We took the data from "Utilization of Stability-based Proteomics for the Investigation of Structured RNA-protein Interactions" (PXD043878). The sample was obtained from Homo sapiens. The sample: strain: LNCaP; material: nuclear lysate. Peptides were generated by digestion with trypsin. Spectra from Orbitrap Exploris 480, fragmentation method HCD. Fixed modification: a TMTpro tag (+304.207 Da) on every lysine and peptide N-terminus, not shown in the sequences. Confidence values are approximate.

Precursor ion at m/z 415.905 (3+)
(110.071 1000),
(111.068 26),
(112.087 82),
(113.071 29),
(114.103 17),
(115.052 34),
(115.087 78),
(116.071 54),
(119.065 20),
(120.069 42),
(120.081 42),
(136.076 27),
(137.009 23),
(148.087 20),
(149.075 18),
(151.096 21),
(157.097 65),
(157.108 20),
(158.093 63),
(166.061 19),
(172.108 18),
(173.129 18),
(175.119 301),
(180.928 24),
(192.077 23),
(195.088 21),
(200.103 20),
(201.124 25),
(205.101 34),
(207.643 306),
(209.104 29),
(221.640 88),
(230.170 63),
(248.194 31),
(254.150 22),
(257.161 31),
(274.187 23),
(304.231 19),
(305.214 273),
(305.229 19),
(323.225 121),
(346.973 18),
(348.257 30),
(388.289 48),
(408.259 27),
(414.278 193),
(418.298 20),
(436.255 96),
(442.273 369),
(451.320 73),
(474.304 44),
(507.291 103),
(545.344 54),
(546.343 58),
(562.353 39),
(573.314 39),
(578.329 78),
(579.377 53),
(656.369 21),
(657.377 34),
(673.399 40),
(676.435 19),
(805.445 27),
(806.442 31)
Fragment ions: 175.119 y1, 274.187 y2, 474.304 y4, 545.344 y5, 673.399 y6, 442.273 b1, 221.640 b1²⁺, 573.314 b2, 157.108 y1-H2O, 158.093 y1-NH3, 257.161 y2-NH3, 656.369 y6-NH3, 414.278 a1, 172.108 int(QA-CO), 173.129 int(SL-CO), 200.103 int(QA), 201.124 int(SL), 110.071 imm H, 112.087 imm R-NH3, 305.214 whole tag
Best match: HMQASLVR - high
Chemical formula: C47[13C]7H93N15[15N]2O14S
Calculated monoisotopic mass: 1244.6984 Da
Explained intensity: 58%
Cleavages seen: 6 of 7
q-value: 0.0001
Taxon: Homo sapiens
Observed mass: 1244.693 Da
Order not fixed by the main ion series: S5-L6